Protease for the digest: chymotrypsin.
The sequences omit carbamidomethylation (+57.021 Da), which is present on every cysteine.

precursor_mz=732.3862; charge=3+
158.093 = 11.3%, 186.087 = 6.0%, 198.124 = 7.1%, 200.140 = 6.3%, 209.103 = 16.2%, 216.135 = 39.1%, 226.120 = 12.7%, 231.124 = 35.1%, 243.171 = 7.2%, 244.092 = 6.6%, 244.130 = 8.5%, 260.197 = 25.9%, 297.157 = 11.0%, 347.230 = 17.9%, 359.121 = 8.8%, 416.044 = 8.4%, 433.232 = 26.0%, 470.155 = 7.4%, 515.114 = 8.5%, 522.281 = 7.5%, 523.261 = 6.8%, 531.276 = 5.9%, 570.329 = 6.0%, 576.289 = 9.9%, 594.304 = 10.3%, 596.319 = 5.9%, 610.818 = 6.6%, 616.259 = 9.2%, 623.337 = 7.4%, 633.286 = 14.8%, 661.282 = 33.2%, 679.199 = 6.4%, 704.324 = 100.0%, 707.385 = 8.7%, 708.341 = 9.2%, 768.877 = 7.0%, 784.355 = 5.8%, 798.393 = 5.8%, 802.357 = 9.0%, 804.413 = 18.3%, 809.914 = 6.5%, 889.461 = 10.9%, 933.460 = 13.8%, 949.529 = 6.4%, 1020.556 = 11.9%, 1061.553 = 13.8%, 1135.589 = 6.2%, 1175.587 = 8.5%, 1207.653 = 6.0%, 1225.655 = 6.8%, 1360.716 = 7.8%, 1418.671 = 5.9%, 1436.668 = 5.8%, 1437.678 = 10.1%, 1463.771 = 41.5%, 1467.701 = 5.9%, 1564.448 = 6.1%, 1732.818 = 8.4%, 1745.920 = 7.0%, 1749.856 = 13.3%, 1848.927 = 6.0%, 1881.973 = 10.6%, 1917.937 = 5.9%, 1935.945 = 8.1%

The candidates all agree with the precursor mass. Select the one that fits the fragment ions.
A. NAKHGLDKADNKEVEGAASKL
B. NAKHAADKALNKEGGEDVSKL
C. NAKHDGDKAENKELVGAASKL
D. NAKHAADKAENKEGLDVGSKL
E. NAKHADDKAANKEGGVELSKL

B, which is NAKHAADKALNKEGGEDVSKL.

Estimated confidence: 0.99
Marked peaks:
- 260.197: y2
- 347.230: y3
- 804.413: y8
- 933.460: y9
- 1061.553: y10
- 531.276: y10^2+
- 1175.587: y11
- 1881.973: y18
- 186.087: b2
- 522.281: b5
- 297.157: b6^2+
- 708.341: b7
- 1020.556: b10
- 1749.856: b17
- 1848.927: b18
- 1935.945: b19
- 243.171: y2-NH3
- 433.232: b4-H2O
- 576.289: b6-NH3
- 889.461: b9-H2O
- 623.337: b12-NH3^2+
- 1732.818: b17-NH3
- 1917.937: b19-H2O
- 158.093: a2
- 244.092: internal EGG
- 359.121: internal GGED